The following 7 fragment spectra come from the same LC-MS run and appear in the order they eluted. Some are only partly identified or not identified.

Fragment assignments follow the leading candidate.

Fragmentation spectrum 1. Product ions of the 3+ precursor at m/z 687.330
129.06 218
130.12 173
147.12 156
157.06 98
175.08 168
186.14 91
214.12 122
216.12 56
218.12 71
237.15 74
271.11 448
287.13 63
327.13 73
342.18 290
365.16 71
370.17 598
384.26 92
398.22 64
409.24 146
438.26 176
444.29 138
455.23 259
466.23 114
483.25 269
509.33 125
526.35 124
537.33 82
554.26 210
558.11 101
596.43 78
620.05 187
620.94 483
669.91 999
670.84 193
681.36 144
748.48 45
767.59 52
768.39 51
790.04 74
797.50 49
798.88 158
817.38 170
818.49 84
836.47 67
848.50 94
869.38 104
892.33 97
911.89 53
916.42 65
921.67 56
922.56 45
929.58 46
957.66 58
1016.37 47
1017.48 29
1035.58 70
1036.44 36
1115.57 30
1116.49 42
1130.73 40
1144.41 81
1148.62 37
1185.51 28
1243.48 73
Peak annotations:
y_1 147.12
y_2 218.12
y_3 365.16
y_7 817.38
y_7(2+) 409.24
y_8 916.42
y_10(2+) 596.43
y_14(2+) 836.47
y_14(3+) 558.11
y_16(2+) 929.58
y_16(3+) 620.05
b_5 526.35
b_8 869.38
b_9 1016.37
b_10 1144.41
b_11 1243.48
b_14(2+) 798.88
b_15(2+) 848.50
b_17(2+) 957.66
y_1-H2O 129.06
b_14-H2O(2+) 790.04
a_2 175.08
parent-H2O(3+) 681.36
y_7 M+1 818.49
b_9 M+1 1017.48
Best match: TTGEHEVN(+0.98)FQVHSEVFAK, 95%
Intensity explained: 30% | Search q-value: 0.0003

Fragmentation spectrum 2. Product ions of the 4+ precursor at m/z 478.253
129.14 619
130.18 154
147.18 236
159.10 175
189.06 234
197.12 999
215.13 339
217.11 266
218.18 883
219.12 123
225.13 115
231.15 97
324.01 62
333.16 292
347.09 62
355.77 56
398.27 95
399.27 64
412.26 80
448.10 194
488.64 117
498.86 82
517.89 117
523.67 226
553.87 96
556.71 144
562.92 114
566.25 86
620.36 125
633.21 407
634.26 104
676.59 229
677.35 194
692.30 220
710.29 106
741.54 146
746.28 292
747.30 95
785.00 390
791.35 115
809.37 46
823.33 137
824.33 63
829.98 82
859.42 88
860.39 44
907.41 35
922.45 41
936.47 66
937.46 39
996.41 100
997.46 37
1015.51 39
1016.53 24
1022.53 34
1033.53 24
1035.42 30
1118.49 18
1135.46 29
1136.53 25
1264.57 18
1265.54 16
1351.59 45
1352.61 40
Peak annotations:
y_1 147.18
y_2 218.18
y_3 333.16
y_4 448.10
y_6 633.21
y_7 746.28
y_8 859.42
y_9 996.41
y_9(2+) 498.86
y_10(2+) 562.92
y_11(2+) 620.36
y_13(2+) 741.54
y_14(2+) 785.00
y_14(3+) 523.67
y_15(3+) 556.71
y_1-H2O 129.14
y_10-H2O(2+) 553.87
b_2-H2O 225.13
b_3-H2O 324.01
b_9-H2O 1033.53
a_2 215.13
y_6 M+1 634.26
y_7 M+1 747.30
y_8 M+1 860.39
y_9 M+1 997.46
Best match: EIVSELDKHIIGQDN(+0.98)AK, 98%
Intensity explained: 54% | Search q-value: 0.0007

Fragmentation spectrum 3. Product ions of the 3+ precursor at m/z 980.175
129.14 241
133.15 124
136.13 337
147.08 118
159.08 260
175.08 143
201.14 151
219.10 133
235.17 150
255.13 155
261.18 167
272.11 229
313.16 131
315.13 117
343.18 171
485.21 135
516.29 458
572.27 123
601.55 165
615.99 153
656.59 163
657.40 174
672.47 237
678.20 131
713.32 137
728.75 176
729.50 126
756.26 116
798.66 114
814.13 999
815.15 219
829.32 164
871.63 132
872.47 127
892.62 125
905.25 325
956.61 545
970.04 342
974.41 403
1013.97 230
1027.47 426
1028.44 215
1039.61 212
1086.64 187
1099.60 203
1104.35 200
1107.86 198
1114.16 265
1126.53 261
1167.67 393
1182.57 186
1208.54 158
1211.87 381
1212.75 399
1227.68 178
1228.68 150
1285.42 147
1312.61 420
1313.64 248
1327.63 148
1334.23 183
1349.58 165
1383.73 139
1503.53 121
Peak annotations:
y_1 175.08
y_2 272.11
y_4 516.29
y_15(2+) 871.63
y_17(2+) 956.61
y_18(2+) 1013.97
y_20(2+) 1114.16
y_22(2+) 1227.68
y_23(2+) 1285.42
b_4 485.21
b_9 1027.47
b_22(2+) 1211.87
b_24(2+) 1334.23
y_2-NH3 255.13
y_14(2+) or b_15(2+) 814.13
b_12 or y_11 1312.61
parent-H2O(3+) 974.41
b_9 M+1 1028.44
Best match: VNRDNISLDLGN(+0.98)NAEAVILREDMLPR, 50%

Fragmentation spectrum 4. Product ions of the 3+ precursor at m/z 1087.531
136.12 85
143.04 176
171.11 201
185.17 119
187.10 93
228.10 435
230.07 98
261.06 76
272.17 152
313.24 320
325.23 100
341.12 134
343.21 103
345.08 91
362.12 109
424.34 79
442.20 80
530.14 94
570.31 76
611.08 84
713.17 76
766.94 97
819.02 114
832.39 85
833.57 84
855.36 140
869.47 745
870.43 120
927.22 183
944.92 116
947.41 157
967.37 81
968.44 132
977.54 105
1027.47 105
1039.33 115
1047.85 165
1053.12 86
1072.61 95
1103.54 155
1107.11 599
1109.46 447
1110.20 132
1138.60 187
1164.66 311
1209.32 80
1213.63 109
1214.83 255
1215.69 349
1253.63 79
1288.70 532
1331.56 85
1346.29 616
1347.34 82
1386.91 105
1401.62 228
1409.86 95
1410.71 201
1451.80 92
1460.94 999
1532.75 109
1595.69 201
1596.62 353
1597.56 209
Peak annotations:
y_7 855.36
y_8 968.44
y_9 1039.33
y_10 1138.60
y_11 1253.63
y_15(2+) 819.02
y_16(2+) 869.47
y_17(2+) 927.22
y_18(2+) 977.54
y_21(2+) 1107.11
y_22(2+) 1164.66
y_24(2+) 1288.70
y_25(2+) 1346.29
y_27(2+) 1460.94
b_2 171.11
b_3 228.10
b_4 341.12
b_5 442.20
b_6 570.31
b_8 832.39
y_27-H2O(2+) 1451.80
b_5-H2O 424.34
b_21-H2O(2+) 1053.12
a_2 143.04
a_4 313.24
Best match: VAGITQDFTDGTTTN(+0.98)TGRGLDVAISQNGFFR, 98%
Intensity explained: 55% | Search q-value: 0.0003

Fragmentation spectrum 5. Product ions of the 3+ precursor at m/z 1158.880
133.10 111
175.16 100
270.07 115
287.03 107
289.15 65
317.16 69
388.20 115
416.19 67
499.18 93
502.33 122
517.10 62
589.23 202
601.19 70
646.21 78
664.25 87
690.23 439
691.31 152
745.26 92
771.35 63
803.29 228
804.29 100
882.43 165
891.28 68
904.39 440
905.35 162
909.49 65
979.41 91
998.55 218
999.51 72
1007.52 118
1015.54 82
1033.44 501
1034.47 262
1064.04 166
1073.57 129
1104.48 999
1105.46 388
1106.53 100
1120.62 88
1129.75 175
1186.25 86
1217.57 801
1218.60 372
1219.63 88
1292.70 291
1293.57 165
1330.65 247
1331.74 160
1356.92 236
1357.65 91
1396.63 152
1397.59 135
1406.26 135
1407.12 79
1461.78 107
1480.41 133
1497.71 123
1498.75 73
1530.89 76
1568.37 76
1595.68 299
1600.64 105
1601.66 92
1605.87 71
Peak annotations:
y_1 175.16
y_2 289.15
y_3 388.20
y_4 502.33
y_5 589.23
y_6 690.23
y_7 803.29
y_8 904.39
y_9 1033.44
y_11 1217.57
y_12 1330.65
y_13 1461.78
y_15 1605.87
y_17(2+) 909.49
y_24(2+) 1292.70
y_25(2+) 1356.92
y_26(2+) 1406.26
b_4 287.03
b_5 416.19
b_6 517.10
b_7 664.25
b_9 891.28
b_13 1396.63
b_15 1600.64
b_20(2+) 1007.52
b_22(2+) 1129.75
b_6-H2O 499.18
b_7-H2O 646.21
b_8-H2O 745.26
b_20-H2O(2+) 998.55
b_21-H2O(2+) 1064.04
b_22-H2O(2+) 1120.62
y_10 or b_11 1104.48
y_22(2+) or b_23(2+) 1186.25
y_6 M+1 691.31
y_7 M+1 804.29
y_8 M+1 905.35
y_9 M+1 1034.47
y_11 M+1 1218.60
y_12 M+1 1331.74
b_13 M+1 1397.59
b_15 M+1 1601.66
Best match: GGGDETFVQGRYEGFGPN(+0.98)GSMIIAETLTSNVNR, 90%
Intensity explained: 76% | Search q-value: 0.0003

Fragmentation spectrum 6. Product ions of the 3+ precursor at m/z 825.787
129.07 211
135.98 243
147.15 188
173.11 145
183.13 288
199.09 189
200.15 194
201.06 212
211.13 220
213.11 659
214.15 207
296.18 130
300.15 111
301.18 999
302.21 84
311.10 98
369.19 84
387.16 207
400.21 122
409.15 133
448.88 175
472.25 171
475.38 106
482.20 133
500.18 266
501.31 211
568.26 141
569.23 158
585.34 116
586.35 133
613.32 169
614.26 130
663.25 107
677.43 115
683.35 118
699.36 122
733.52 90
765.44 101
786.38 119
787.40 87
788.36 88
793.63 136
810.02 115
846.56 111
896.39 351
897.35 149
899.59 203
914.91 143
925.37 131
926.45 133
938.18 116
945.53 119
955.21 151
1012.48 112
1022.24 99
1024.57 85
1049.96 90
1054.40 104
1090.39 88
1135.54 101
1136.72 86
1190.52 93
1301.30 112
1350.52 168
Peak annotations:
y_1 147.15
y_3 301.18
y_4 400.21
y_7 699.36
y_8 786.38
y_9 899.59
y_10 1012.48
b_5 569.23
b_8 926.45
y_1-H2O 129.07
b_3-NH3 296.18
Best match: AIQQQIEN(+0.98)PLAQQILSGELVPGK, 30% / AIQQQIENPLAQ(+0.98)QILSGELVPGK, 25% / AIQQQIENPLAQQ(+0.98)ILSGELVPGK, 20% / AIQQ(+0.98)QIENPLAQQILSGELVPGK, 5%
Same sequence; the site is what is uncertain.

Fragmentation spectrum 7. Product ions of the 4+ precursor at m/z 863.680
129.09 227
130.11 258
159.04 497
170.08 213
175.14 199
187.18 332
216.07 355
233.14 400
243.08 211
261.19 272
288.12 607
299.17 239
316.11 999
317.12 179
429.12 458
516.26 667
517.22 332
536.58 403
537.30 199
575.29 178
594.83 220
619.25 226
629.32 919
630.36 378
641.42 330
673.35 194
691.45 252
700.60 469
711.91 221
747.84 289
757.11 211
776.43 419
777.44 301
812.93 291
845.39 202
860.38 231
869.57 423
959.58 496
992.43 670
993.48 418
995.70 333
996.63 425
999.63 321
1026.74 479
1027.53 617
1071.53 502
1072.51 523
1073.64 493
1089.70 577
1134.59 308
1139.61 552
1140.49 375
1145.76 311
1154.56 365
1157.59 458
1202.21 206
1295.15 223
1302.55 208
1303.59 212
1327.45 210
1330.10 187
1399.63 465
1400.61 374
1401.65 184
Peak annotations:
y_1 175.14
y_2 288.12
y_4 516.26
y_5 629.32
y_6 776.43
y_8 992.43
y_9 1139.61
y_10 1302.55
y_11 1399.63
y_22(2+) 1327.45
b_2 316.11
b_3 429.12
b_21(2+) 1295.15
y_7-H2O 845.39
b_22-NH3(2+) or b_22-H2O(2+) 1330.10
imm W 159.04
y_5 M+1 630.36
y_8 M+1 993.48
y_9 M+1 1140.49
y_10 M+1 1303.59
y_11 M+1 1400.61
Best match: WELLQQVDTSTRTHN(+0.98)LEPYFESFINNLR, 35% / WELLQQVDTSTRTHNLEPYFESFINN(+0.98)LR, 15% / WELLQ(+0.98)QVDTSTRTHNLEPYFESFINNLR, 10% / WELLQQ(+0.98)VDTSTRTHNLEPYFESFINNLR, 10%
Same sequence; the site is what is uncertain.

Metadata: Proteins were cut into peptides with trypsin. Note that the data were acquired on Orbitrap Fusion with HCD fragmentation. MS2 resolution: low (0.5 m/z tolerance).